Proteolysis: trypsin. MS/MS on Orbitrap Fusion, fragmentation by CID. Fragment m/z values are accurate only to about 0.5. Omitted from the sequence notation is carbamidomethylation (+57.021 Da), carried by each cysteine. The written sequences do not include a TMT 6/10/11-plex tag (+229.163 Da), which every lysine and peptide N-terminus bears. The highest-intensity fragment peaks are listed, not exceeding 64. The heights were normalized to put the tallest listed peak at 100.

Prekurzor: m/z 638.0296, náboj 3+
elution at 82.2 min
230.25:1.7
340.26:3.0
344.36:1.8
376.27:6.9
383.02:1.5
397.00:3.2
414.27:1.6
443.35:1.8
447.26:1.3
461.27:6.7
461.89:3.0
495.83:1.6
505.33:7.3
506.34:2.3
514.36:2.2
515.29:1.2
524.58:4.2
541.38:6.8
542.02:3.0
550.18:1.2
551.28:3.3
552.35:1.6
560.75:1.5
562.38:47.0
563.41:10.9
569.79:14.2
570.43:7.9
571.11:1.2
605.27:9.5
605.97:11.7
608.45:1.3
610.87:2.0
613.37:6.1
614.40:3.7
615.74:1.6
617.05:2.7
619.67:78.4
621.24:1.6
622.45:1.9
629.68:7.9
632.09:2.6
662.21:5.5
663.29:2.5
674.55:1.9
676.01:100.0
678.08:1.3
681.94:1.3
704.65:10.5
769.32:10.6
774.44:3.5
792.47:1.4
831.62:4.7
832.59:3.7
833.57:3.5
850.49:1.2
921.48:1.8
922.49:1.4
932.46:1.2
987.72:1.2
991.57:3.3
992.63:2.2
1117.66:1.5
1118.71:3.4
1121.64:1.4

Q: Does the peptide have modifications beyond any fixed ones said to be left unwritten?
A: None.

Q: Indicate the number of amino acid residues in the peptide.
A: Length: 14 residues.

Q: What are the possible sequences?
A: AIHAGLECGVIGEK
Probability correct: 0.99
Other candidates: none

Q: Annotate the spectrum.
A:
y1	376.27
y2	505.33
y3	562.38
y6	831.62
y7	991.57
b3	551.28
b5++	340.26
b6++	397.00
b7++	461.27
b8++	541.38
b9++	569.79
b10++	619.67
b11++	676.01
b12++	704.65
b13++	769.32
y2 iso1	506.34
y3 iso1	563.41
y7 iso1	992.63